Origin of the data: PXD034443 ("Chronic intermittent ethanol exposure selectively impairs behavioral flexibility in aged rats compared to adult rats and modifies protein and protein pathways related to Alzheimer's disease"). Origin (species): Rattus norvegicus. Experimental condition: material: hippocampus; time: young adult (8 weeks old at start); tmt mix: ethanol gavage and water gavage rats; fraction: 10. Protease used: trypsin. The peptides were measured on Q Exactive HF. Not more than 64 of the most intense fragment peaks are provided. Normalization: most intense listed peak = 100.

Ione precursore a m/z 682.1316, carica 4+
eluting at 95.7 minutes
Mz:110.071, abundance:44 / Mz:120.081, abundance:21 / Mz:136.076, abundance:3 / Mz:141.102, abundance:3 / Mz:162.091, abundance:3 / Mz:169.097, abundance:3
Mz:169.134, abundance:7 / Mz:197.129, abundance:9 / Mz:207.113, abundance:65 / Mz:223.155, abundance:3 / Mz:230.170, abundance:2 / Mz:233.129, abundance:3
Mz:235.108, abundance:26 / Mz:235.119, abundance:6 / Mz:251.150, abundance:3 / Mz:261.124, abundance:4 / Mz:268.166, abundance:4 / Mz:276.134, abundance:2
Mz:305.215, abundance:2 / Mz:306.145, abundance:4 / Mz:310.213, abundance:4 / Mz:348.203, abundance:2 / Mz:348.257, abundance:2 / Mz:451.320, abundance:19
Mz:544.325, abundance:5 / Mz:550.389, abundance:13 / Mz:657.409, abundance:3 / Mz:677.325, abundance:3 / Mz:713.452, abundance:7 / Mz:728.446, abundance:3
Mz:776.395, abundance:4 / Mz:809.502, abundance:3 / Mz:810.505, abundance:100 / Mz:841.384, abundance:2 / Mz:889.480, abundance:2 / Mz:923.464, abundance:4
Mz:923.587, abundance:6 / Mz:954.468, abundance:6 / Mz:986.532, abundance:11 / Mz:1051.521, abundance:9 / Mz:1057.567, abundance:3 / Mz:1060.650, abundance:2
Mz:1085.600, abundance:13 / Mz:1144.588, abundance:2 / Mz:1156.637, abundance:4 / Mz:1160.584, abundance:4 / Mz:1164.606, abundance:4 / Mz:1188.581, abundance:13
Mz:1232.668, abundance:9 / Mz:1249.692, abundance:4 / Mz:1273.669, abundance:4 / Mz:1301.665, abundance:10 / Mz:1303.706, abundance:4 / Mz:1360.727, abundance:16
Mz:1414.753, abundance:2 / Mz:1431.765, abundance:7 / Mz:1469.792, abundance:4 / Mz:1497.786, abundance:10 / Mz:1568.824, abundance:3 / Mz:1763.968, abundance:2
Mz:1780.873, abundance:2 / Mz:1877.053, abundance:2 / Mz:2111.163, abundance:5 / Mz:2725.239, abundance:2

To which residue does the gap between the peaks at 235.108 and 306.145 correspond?
It works out to 71.037, which fits alanine (A) (residue mass 71.037).

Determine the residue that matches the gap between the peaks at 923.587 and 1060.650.
The two peaks differ by 137.063; this matches histidine (H), residue mass 137.059.

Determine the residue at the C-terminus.
Residue: lysine (K).

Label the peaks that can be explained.
451.320 is y1 +K(tmtpro) | 550.389 is y2 +V | 713.452 is y3 +Y | 810.505 is y4 +P | 923.587 is y5 +I | 1060.650 is y6 +H | 1763.968 is y12 | 1877.053 is y13 +L | 2111.163 is y15 +PH | 235.108 is b2 +SF | 306.145 is b3 +A | 1273.669 is b12-18 | 207.113 is a2 | 141.102 is int. AP-28 | 169.097 is int. AP | 169.134 is int. PV-28 | 197.129 is int. PV | 223.155 is int. HL-28 | 233.129 is int. PY-28 | 235.119 is int. PH | 251.150 is int. HL | 261.124 is int. PY | 268.166 is int. APV | 276.134 is int. FQ | 310.213 is int. PVL | 348.203 is int. LPH | 544.325 is int. PVLPH | 657.409 is int. PVLPHL | 677.325 is int. PHLAEE | 110.071 is H immonium | 120.081 is F immonium | 136.076 is Y immonium | 305.215 is whole tag

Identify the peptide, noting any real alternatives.
SFAPVLPHLAEEVFQHIPYVK(tmtpro), probability 99%

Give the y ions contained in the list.
y1, y2, y3, y4, y5, y6, y12, y13 and y15.

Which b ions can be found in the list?
b2 and b3.

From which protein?
Isoleucine--tRNA ligase, mitochondrial (Iars2, A0A0G2K261), residues 833 to 853.